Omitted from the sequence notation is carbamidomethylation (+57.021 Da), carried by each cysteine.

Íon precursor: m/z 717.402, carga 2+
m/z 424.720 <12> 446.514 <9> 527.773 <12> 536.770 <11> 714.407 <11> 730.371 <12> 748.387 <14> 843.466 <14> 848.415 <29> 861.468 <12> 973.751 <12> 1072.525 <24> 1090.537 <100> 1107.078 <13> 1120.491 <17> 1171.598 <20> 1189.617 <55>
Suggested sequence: ELTEKFINDVLL
Conf.: good
Chemical formula: C66H108N14O21
Intensity explained: 69%
Bond coverage: 4 of 11
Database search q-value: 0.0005
Observed mass: 1432.789 Da
Residues the ladder does not order: E1-F6, N8-D9
Interpreted peaks:
1090.537	b9
1189.617	b10
1072.525	b9-H2O
1171.598	b10-H2O
843.466	b7-H2O
748.387	b6
730.371	b6-H2O
861.468	b7
536.770	b9-H2O++

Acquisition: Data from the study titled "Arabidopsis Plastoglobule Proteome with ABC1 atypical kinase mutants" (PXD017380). The sample originates from Arabidopsis thaliana. Protein cleavage by trypsin. Analysis was carried out on Q Exactive.